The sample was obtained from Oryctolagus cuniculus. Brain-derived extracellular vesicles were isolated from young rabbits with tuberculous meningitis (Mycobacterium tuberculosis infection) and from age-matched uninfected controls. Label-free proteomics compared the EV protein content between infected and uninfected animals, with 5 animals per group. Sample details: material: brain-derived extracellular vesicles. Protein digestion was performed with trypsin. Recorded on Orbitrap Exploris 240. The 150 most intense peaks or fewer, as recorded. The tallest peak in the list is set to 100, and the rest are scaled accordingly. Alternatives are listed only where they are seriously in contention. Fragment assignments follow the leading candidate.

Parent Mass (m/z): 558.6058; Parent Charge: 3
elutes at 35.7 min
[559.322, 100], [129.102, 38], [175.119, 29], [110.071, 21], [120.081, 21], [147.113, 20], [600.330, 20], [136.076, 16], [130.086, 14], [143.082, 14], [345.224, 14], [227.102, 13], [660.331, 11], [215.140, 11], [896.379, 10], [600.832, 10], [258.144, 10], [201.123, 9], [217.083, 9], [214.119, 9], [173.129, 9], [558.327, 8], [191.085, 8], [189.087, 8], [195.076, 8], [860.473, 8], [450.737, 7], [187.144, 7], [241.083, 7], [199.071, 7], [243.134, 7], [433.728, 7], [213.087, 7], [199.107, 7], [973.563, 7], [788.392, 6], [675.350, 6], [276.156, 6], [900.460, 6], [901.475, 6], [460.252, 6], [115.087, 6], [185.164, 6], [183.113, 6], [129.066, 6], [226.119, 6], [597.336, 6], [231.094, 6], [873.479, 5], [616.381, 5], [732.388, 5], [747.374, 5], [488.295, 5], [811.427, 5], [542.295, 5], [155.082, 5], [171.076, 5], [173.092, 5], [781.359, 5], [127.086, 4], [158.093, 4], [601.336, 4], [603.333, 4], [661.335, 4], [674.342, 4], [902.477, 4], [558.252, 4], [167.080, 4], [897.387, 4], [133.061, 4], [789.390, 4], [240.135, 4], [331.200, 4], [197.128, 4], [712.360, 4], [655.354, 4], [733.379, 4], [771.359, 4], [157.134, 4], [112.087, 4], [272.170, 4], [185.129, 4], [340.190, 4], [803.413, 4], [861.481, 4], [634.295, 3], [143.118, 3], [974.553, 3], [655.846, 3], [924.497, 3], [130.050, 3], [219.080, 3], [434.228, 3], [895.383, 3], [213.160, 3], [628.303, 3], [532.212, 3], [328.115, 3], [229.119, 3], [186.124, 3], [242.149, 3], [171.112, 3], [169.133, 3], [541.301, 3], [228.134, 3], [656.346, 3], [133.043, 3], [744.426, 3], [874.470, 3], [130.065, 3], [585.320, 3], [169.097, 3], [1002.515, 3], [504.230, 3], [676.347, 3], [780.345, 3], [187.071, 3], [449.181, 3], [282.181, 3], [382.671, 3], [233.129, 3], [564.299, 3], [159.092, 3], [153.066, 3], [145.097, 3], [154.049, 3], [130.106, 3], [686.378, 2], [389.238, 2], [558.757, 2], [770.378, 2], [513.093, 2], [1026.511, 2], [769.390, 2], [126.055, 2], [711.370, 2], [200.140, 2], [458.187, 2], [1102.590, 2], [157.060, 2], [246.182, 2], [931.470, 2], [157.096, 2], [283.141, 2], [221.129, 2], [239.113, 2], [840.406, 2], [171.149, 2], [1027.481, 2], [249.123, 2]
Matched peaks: 129.102 [y1-H2O], 147.113 [y1], 600.330 [y10^2+], 130.086 [y1-NH3], 600.832 [y10^2+ isotope], 258.144 [y2-H2O], 860.473 [y7], 241.083 [b2-H2O], 973.563 [y8], 276.156 [y2], 231.094 [a2], 601.336 [y10^2+ 2nd isotope], 603.333 [y5], 861.481 [y7 isotope], 634.295 [b11-H2O^2+], 655.846 [y11-H2O^2+], 328.115 [b3-H2O], 656.346 [y11-H2O^2+ isotope], 585.320 [y5-H2O], 389.238 [y3], 1102.590 [y9]
Assignment: EESEPELKEDVIEK
Confidence: 99%
Also possible: nothing close
Molecular formula: C71H116N16O30; Precursor error: -5.2 ppm; Taxon: Oryctolagus cuniculus; Precursor neutral mass: 1672.796 Da